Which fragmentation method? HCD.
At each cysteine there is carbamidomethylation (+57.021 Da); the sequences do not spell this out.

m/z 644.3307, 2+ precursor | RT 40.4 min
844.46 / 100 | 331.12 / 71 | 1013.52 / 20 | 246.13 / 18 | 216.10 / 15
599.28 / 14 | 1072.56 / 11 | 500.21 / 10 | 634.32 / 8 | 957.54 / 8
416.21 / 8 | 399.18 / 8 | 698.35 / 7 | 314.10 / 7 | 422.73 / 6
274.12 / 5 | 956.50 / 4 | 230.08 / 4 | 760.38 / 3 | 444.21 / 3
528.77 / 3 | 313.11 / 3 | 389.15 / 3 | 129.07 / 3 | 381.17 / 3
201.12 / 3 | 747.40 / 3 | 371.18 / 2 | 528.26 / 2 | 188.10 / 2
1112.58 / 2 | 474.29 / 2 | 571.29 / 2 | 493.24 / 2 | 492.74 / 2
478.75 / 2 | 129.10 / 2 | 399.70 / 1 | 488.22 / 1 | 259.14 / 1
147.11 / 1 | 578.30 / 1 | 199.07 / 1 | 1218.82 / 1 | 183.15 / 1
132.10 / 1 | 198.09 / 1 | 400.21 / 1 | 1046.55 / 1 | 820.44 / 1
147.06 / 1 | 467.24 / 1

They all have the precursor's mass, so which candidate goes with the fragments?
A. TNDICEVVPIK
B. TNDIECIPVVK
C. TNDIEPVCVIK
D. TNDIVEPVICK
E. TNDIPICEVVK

E; TNDIPICEVVK. Matched b and y ions per candidate: 8 for A, 8 for B, 8 for C, 8 for D and 11 for E.

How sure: confident
Fragment annotation: y7 = 844.46, b3 = 331.12, internal IC-CO = 246.13, b2 = 216.10, internal PICEV = 599.28, y9 = 1072.56, internal PICE = 500.21, y5 = 634.32, y8 = 957.54, a4 = 416.21, internal PICEVV = 698.35, b3-NH3 = 314.10, y7(2+) = 422.73, internal IC = 274.12, internal ND = 230.08, b4 = 444.21, b3-H2O = 313.11, internal CEV = 389.15, y6 = 747.40, internal PIC = 371.18, a2 = 188.10, y4 = 474.29, y1-H2O = 129.10, internal CEVV = 488.22, y1 = 147.11, b2-NH3 = 199.07, b2-H2O = 198.09